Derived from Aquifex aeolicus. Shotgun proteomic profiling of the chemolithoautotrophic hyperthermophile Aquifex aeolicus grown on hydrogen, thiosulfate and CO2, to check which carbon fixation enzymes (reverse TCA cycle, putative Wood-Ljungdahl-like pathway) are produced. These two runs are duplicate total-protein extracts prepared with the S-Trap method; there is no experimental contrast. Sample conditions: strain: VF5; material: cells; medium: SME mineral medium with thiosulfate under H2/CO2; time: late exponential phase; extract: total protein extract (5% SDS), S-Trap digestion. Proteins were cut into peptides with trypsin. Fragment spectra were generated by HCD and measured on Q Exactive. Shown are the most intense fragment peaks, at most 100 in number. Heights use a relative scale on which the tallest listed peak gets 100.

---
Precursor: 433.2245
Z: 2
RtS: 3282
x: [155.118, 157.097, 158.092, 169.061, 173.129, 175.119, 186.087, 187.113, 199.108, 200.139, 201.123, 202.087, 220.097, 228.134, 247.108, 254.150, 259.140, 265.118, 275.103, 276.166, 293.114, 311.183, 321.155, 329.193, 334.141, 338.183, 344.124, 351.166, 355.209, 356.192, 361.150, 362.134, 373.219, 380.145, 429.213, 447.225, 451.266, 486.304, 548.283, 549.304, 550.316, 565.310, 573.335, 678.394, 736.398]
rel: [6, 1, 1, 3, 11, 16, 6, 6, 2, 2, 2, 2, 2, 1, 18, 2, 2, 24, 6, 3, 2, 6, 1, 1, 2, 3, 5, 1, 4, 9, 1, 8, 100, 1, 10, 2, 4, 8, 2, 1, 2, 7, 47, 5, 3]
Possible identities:
1. EYSIPTR	0.99
Error: +0.4 ppm; Backbone bonds with an ion: 6 of 6; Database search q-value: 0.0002; Protein: Ferredoxin oxidoreductase beta subunit (forB2, O67230); Location: 242-248; Protein's organism: Aquifex aeolicus; Termini: one end was not made by the enzyme; Residues the ladder does not order: none
Identified fragments: 158.092 y1-NH3, 173.129 internal-SI-CO, 175.119 y1, 199.108 internal-PT, 201.123 internal-SI, 259.140 y2-NH3, 265.118 a2, 275.103 b2-H2O, 276.166 y2, 293.114 b2, 355.209 y3-H2O, 356.192 y3-NH3, 362.134 b3-H2O, 373.219 y3, 380.145 b3, 486.304 y4, 573.335 y5, 736.398 y6